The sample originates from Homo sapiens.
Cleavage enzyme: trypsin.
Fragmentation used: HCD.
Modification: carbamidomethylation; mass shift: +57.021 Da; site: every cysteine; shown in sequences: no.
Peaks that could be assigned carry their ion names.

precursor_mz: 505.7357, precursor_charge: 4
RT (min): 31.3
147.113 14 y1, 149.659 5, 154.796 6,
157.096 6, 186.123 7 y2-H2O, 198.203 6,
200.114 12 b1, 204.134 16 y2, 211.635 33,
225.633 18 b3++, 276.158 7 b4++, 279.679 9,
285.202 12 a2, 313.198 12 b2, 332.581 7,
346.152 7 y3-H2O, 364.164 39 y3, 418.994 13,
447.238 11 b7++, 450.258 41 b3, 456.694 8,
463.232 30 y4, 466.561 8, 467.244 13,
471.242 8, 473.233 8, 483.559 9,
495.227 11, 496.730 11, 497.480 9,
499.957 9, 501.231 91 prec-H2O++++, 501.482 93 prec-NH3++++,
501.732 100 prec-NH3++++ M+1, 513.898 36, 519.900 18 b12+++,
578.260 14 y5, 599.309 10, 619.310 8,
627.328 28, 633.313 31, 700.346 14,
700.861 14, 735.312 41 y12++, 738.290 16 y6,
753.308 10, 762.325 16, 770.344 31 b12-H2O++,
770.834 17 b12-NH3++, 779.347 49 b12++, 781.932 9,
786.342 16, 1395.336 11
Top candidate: [Carbamyl]-RIHTGERPYECDVCGK
Probability correct: 99%
Mods: carbamylation on the N-terminus
Monoisotopic mass: 2018.9051 Da
Bond coverage: 11 of 15
Protein: Zinc finger protein 62 homolog (ZFP62, Q8NB50)
Organism: Homo sapiens
Order not fixed by the main ion series: G5-R7, P8-E10